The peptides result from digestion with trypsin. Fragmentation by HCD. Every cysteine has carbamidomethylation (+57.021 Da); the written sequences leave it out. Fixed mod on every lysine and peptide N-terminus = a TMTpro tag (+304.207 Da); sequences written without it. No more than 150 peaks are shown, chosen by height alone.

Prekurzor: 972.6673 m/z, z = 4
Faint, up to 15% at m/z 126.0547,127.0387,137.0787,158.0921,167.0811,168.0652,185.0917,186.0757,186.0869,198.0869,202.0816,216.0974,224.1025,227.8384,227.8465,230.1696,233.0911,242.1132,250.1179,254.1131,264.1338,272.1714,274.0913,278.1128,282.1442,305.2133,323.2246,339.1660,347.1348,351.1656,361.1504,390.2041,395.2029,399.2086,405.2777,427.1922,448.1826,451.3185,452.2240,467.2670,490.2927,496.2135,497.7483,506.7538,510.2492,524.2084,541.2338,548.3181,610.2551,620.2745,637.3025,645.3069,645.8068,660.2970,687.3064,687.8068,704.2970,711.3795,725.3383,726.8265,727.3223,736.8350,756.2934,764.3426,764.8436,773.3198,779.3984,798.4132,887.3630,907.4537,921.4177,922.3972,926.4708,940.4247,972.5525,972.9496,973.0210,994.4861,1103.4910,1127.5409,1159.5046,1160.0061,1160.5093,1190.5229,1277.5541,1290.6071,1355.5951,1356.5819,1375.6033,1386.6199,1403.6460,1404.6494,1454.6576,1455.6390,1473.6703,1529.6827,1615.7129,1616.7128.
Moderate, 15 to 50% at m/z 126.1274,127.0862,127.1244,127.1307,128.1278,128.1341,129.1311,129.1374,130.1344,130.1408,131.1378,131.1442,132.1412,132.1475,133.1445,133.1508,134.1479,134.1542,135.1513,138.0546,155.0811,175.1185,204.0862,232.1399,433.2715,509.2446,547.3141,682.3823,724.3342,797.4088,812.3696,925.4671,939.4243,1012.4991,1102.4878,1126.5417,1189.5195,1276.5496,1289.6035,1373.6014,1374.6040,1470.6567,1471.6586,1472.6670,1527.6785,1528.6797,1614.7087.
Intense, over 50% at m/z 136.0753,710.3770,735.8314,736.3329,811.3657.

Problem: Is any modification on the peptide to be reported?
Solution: Yes. Present: phosphorylation on S11.

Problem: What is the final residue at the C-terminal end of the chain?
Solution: R, arginine.

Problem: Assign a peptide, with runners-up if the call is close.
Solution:
1. QGGYSQSNYNS(ph)PGSGQNYSGPPSSYQSSQGGYGR, highly likely, 95%

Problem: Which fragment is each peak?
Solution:
175.1185 y1
232.1399 y2
395.2029 y3
452.2240 y4
509.2446 y5
637.3025 y6
724.3342 y7
811.3657 y8
939.4243 y9
1102.4878 y10
1189.5195 y11
1276.5496 y12
1373.6014 y13
687.3064 y13^2+
1470.6567 y14
735.8314 y14^2+
1527.6785 y15
764.3426 y15^2+
1614.7087 y16
1159.5046 y23^2+
433.2715 b1
490.2927 b2
547.3141 b3
710.3770 b4
797.4088 b5
925.4671 b6
1012.4991 b7
1126.5417 b8
1289.6035 b9
1403.6460 b10
158.0921 y1-NH3
620.2745 y6-NH3
921.4177 y9-H2O
922.3972 y9-NH3
1355.5951 y13-H2O
1356.5819 y13-NH3
726.8265 y14-H2O^2+
779.3984 b5-H2O
907.4537 b6-H2O
994.4861 b7-H2O
1386.6199 b10-NH3
1472.6670 b11-H3PO4
405.2777 a1
682.3823 a4
127.0862 int PG-CO
155.0811 int PG
167.0811 int PS-H2O
185.0917 int PS
186.0869 int GQ
198.0869 int SQ-H2O
202.0816 int SN
216.0974 int SQ
224.1025 int PGS-H2O
242.1132 int PGS
250.1179 int NY-CO
264.1338 int PPS-H2O
278.1128 int NY
282.1442 int PPS
339.1660 int SGPP
427.1922 int PGSGQ
541.2338 int PGSGQN
660.2970 int PPSSYQ
136.0753 immonium Y
305.2133 cleaved tag
126.1274 reporter ion
127.1244 reporter ion
127.1307 reporter ion
128.1278 reporter ion
128.1341 reporter ion
129.1311 reporter ion
129.1374 reporter ion
130.1344 reporter ion
130.1408 reporter ion
131.1378 reporter ion
131.1442 reporter ion
132.1412 reporter ion
132.1475 reporter ion
133.1445 reporter ion
133.1508 reporter ion
134.1479 reporter ion
134.1542 reporter ion
135.1513 reporter ion
137.0787 immonium Y iso1
510.2492 y5 iso1
548.3181 b3 iso1
687.8068 y13^2+ iso1
711.3795 b4 iso1
725.3383 y7 iso1
727.3223 y14-H2O^2+ iso1
736.3329 y14^2+ iso1
736.8350 y14^2+ iso2
764.8436 y15^2+ iso1
798.4132 b5 iso1
812.3696 y8 iso1
926.4708 b6 iso1
940.4247 y9 iso1
1103.4910 y10 iso1
1127.5409 b8 iso1
1160.0061 y23^2+ iso1
1160.5093 y23^2+ iso2
1190.5229 y11 iso1
1277.5541 y12 iso1
1290.6071 b9 iso1
1374.6040 y13 iso1
1375.6033 y13 iso2
1404.6494 b10 iso1
1471.6586 y14 iso1
1473.6703 b11-H3PO4 iso1
1528.6797 y15 iso1
1529.6827 y15 iso2
1615.7129 y16 iso1
1616.7128 y16 iso2

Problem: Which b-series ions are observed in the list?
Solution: b1, b2, b3, b4, b5, b6, b7, b8, b9 and b10.

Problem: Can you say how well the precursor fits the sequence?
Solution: Against the calculated m/z of 972.6677, the error is -0.4 ppm.

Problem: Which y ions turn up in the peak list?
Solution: y1, y2, y3, y4, y5, y6, y7, y8, y9, y10, y11, y12, y13, y14, y15, y16 and y23.

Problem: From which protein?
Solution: Interleukin enhancer-binding factor 3 (ILF3, Q12906), residues 850 to 883.